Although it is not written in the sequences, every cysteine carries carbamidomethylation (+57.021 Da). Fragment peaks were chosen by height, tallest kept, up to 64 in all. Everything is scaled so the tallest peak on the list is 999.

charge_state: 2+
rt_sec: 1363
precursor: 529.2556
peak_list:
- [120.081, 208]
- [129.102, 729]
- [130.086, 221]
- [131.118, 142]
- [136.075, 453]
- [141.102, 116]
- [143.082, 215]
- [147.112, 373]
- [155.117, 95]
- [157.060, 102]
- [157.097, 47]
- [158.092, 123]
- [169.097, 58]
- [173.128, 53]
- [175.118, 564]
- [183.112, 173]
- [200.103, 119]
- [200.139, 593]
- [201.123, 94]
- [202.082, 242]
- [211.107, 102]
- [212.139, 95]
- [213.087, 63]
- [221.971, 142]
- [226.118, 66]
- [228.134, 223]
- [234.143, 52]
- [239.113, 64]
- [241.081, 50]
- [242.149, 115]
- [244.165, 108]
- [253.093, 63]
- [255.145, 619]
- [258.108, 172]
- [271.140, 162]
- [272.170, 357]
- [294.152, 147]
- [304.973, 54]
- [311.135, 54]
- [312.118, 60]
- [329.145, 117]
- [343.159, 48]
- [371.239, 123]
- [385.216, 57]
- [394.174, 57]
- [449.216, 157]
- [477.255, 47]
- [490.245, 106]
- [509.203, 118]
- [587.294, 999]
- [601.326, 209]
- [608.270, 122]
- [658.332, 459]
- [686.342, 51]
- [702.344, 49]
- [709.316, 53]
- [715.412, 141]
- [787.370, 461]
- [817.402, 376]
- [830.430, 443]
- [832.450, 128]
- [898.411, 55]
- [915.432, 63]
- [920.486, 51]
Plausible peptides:
  AAQEAPSMPR | confident
Calculated monoisotopic mass: 1056.5022 Da
Precursor mass error: -5.3 ppm
Matched intensity: 39%
Bonds covered: 7 of 9
Species: Mus musculus
Marked peaks: 587.294 y5 | 255.145 y2-NH3 | 175.118 y1 | 787.370 y7 | 658.332 y6 | 272.170 y2 | 143.082 b2 | 271.140 b3 | 449.216 y8-H2O++ | 294.152 y5++ | 158.092 y1-NH3 | 329.145 int. AQE | 490.245 y4 | 915.432 y8 | 898.411 y8-NH3 | 311.135 int. AQE-H2O

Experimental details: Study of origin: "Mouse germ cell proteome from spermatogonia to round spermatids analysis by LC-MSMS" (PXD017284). This sample is of Mus musculus origin. Conditions of this sample: material: male germ cells; fraction: fraction 1. Digested with trypsin. Mass spectrometer: Q Exactive HF. Fragmentation method: HCD.